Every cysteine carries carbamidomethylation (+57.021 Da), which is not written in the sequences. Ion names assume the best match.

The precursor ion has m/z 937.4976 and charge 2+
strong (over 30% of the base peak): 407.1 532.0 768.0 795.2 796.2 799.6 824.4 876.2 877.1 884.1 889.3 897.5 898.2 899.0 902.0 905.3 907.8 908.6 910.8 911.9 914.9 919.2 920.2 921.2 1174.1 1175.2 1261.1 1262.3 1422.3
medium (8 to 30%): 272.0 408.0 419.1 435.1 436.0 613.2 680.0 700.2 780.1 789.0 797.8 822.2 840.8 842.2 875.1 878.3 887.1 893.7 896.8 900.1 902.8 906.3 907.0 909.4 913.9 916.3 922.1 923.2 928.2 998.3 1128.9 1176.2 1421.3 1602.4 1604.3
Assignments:
mz,ion
272.0,y2
435.1,y3
613.2,b5
700.2,b6
768.0,y14^2+
824.4,y15^2+
998.3,b9
ID: LLILCSPSNPTGSVYPR 0.99
PTMs: only the fixed ones
Elemental formula: C83H136N22O25S
Cleavages seen: 7 of 16
Stretches of unproven order: L4-C5, P7-N9, P10-V14, P16-R17

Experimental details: Digestion of the proteins employed trypsin. MS/MS fragmentation: CID. The fragment scans are low resolution (about ±0.5 m/z).